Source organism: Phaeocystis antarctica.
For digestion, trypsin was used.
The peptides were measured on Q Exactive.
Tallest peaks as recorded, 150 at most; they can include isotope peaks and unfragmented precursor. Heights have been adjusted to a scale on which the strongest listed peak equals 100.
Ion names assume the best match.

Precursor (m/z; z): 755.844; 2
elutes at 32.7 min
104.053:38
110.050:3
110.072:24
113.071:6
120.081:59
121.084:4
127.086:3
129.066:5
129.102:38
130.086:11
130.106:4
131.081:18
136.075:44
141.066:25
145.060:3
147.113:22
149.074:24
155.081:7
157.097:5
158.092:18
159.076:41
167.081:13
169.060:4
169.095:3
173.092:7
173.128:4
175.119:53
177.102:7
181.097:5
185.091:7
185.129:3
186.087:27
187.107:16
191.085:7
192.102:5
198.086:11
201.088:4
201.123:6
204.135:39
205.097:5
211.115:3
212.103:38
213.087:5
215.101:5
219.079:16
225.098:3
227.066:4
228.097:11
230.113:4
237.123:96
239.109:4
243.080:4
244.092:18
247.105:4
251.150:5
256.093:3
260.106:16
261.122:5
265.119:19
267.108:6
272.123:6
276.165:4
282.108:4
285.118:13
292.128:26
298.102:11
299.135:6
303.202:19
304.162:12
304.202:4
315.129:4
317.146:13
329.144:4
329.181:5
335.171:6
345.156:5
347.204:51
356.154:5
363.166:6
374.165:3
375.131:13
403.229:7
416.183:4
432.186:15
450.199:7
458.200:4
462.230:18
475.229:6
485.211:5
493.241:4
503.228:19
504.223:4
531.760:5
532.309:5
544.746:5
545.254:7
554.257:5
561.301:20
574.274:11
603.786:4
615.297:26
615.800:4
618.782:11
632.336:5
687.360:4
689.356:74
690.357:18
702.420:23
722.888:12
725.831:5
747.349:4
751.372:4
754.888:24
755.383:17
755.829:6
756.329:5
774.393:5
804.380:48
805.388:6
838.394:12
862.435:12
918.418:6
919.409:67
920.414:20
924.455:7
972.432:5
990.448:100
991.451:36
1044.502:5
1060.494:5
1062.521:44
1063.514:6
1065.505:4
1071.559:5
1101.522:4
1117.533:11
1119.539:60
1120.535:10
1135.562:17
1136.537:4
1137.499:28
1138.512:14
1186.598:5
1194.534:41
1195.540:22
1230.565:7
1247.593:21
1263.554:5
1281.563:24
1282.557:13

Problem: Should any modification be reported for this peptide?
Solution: The answer is no.

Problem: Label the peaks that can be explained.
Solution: 175.12 -> y1 | 276.17 -> y2 | 347.20 -> y3 | 462.23 -> y4 | 561.30 -> y5 | 632.34 -> y6 | 689.36 -> y7 | 804.38 -> y8 | 919.41 -> y9 | 990.45 -> y10 | 1194.53 -> y12 | 1281.56 -> y13 | 159.08 -> b2 | 230.11 -> b3 | 317.15 -> b4 | 374.17 -> b5 | 158.09 -> y1-17 | 972.43 -> y10-18 | 1263.55 -> y13-18 | 141.07 -> b2-18 | 212.10 -> b3-18 | 299.14 -> b4-18 | 356.15 -> b5-18 | 503.23 -> b6-18 | 131.08 -> a2 | 129.07 -> int. GA | 145.06 -> int. SG | 155.08 -> int. AT-18 | 173.09 -> int. AT | 177.10 -> int. GF-28 | 187.11 -> int. VD-28 | 205.10 -> int. GF | 215.10 -> int. VD | 244.09 -> int. DGA | 292.13 -> int. SGF | 363.17 -> int. ASGF | 120.08 -> F immonium | 121.08 -> F immonium+i | 690.36 -> y7+i | 805.39 -> y8+i | 920.41 -> y9+i | 991.45 -> y10+i | 1195.54 -> y12+i | 1282.56 -> y13+i

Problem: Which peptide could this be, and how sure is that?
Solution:
1. ASASGFADDGAVDATR	99%

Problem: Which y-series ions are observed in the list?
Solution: y1, y2, y3, y4, y5, y6, y7, y8, y9, y10, y12 and y13.

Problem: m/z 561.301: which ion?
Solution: mz=561.301; ion=y5; description=the last 5 residues (VDATR), charge 1+

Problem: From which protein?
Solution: Cell division cycle 5-like protein (PANT1444_LOCUS19370, A0A7S0I1J8), residues 320 to 335 (shared; other genes: 2).